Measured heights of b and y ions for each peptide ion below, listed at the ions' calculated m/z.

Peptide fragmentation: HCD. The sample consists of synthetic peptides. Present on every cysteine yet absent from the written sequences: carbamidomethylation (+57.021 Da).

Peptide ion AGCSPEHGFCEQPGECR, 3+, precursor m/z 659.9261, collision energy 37
129.0659 11 b2
175.1190 7 y1
289.0965 11 b3
309.6368 15 y5++
335.1496 22 y2
376.1285 1 b4
464.1922 4 y3
473.1813 1 b5
521.2137 19 y4
618.2664 100 y5
680.7559 2 b12++
688.7772 12 y11++
739.2828 4 b7
746.3250 7 y6
753.2985 1 y12++
796.3043 3 b8
801.8248 5 y13++
845.3408 5 y14++
875.3676 7 y7
925.3561 1 y15++
943.3727 7 b9
953.8669 1 y16++
1035.3982 7 y8
1103.4033 3 b10
1182.4667 5 y9
1232.4459 5 b11
1239.4882 16 y10
1360.5045 3 b12
1376.5470 2 y11
1505.5896 1 y12

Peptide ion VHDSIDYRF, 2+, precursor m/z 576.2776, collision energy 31
166.0863 2 y1
237.1346 58 b2
322.1874 3 y2
334.1559 2 b6++
352.1616 13 b3
439.1936 3 b4
485.2507 75 y3
493.7382 2 b8++
526.7434 78 y8++
552.2776 1 b5
600.2776 6 y4
667.3046 9 b6
713.3617 6 y5
800.3937 39 y6
915.4207 100 y7
1052.4796 4 y8

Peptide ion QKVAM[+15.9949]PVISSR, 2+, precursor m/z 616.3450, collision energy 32
175.1190 5 y1
257.1608 6 b2
262.1510 2 y2
329.6978 1 y6++
349.1830 12 y3
356.2292 22 b3
403.2155 2 y7++
427.2664 2 b4
462.2671 9 y4
488.2682 1 y9++
529.2892 1 b10++
552.3157 11 y10++
561.3355 3 y5
574.3018 2 b5
658.3882 100 y6
770.4229 1 b7
805.4236 16 y7
876.4608 35 y8
975.5292 31 y9
1103.6241 1 y10

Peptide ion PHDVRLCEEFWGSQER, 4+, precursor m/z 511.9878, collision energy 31
175.1190 43 y1
216.6137 2 y3++
235.1190 23 b2
240.1380 5 b6+++
260.1297 3 y4++
304.1616 10 y2
350.1459 3 b3
381.6801 2 y6++
432.2201 16 y3
439.7187 6 b7++
449.2143 3 b4
504.2400 20 b8++
519.2521 26 y4
568.7613 75 b9++
576.2736 100 y5
642.2955 21 b10++
718.3995 10 b6
762.3529 15 y6
763.8459 4 b12++
1136.5153 13 b9

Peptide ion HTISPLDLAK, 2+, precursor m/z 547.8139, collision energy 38
147.1128 81 y1
218.1499 63 y2
239.1139 100 b2
268.6450 7 b5++
325.1870 3 b6++
331.2340 44 y3
352.1979 15 b3
439.2299 39 b4
446.2609 28 y4
536.2827 4 b5
559.3450 7 y5
649.3668 12 b6
656.3978 60 y6
743.4298 39 y7
764.3937 77 b7
856.5139 29 y8
877.4778 7 b8
948.5149 3 b9
957.5615 26 y9

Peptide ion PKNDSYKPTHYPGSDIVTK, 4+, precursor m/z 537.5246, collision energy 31
147.1128 20 y1
226.1550 13 b2
248.1605 12 y2
347.2289 5 y3
390.1964 18 b10+++
408.7267 100 y8++
417.2112 4 b7++
438.8945 2 y12+++
444.5508 16 b11+++
455.2249 9 b4
460.3130 6 y4
476.9017 2 b12+++
490.2584 9 y9++
495.9089 4 b13+++
516.2615 47 b9++
558.7878 5 y10++
563.2619 13 b15+++
564.9579 6 y15+++
584.7909 72 b10++
609.3117 5 y11++
633.9794 7 b17+++
641.3145 8 y17+++
657.8381 20 y12++
662.3719 4 y6
666.3226 31 b11++
684.0129 10 y18+++
705.3203 6 b6
719.3934 17 y7
721.8856 5 y13++
816.4462 59 y8
844.3892 9 b15++
900.9312 5 b16++
979.5095 3 y9

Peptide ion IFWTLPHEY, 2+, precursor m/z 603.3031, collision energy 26
182.0812 3 y1
261.1598 41 b2
311.1237 1 y2
447.2391 6 b3
448.1827 7 y3
448.2449 1 b7++
473.2269 19 y7++
512.7662 1 b8++
545.2354 55 y4
546.7611 8 y8++
548.2867 5 b4
658.3195 17 y5
661.3708 1 b5
759.3672 40 y6
895.4825 1 b7
945.4465 100 y7
1092.5149 16 y8